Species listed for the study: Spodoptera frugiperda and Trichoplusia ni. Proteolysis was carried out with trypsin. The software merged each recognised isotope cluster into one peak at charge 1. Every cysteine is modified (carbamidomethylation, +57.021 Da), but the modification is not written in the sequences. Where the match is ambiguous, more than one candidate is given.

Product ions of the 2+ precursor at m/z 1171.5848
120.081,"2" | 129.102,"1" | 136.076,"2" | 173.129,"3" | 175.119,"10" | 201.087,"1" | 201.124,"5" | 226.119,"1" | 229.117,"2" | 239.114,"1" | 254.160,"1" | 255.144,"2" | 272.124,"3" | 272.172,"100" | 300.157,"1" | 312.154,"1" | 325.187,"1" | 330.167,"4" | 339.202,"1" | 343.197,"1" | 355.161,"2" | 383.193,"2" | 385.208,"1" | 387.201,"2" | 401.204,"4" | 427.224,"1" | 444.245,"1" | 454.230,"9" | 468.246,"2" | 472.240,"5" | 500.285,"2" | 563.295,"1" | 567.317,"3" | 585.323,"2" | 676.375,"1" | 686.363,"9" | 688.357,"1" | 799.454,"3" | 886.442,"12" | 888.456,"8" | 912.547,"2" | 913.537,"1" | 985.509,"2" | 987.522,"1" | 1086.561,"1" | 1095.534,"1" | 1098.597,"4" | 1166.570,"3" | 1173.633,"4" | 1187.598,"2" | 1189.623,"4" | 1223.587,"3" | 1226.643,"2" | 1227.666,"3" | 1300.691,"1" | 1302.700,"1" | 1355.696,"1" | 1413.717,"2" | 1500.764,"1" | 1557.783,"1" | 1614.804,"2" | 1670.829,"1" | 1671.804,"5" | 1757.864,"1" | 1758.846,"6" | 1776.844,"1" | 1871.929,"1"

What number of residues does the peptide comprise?
24 residues in total.

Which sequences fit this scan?
TVEAALSGGGSGEGAGELLWLDPR
Estimated confidence: 99%

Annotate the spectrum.
173.13 a2, 175.12 y1, 201.09 internal EA, 201.12 b2, 229.12 internal VE, 254.16 y2-18, 255.14 y2-17, 272.12 internal EAA, 272.17 y2, 300.16 internal VEA, 312.15 b3-18, 330.17 b3, 343.20 internal AALS, 383.19 b4-18, 385.21 internal EAAL, 387.20 y3, 401.20 b4, 444.25 a5, 454.23 b5-18, 472.24 b5, 500.29 y4, 567.32 b6-18, 585.32 b6, 686.36 y5, 799.45 y6, 1098.60 y9, 1226.64 y11, 1355.70 y12, 1670.83 y17, 1757.86 y18

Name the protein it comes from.
Protein sly1 homolog (LOC118282112, A0A2H1W8W1, Spodoptera frugiperda), residues 532 to 555.

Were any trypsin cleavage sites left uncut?
No missed cleavages.

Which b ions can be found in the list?
b2, b3, b4, b5 and b6.

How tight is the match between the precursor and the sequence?
Calc. m/z 1171.5848, error 0.0 ppm.